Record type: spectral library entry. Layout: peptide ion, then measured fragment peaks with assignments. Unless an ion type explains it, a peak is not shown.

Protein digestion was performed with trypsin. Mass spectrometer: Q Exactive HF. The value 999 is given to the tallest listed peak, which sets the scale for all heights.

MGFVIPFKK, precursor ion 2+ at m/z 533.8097
86.097[999] immonium L/I;120.081[613] immonium F;129.102[331] y1-18;104.053[243] immonium M;519.327[240] y4
147.112[208] y1;84.081[185] immonium K-17;130.086[122] y1-17;336.137[120] b3;373.223[76] int PFK
632.410[75] y5;275.207[69] y2;189.069[57] b2;217.135[56] int PF-28;247.145[54] int FV
304.166[49] int GFV;219.149[47] int FV-28;245.129[46] int PF;935.559[28] y8
Reliability: 0.99

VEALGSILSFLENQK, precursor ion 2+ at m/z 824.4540
229.118[999] b2;300.155[622] b3;120.081[566] immonium F;201.123[554] a2;1235.664[388] y11
244.093[373] int EN;978.518[365] y8;865.439[356] y7;129.102[273] y1-18;147.113[260] y1
631.344[137] y5;518.258[132] y4;778.407[113] y6;130.087[111] y1-17;389.217[104] y3
1178.634[100] y10;1091.609[85] y9;185.128[85] int AL;258.147[77] y2-17;171.113[68] int LG
157.135[68] int AL-28
Reliability: 0.99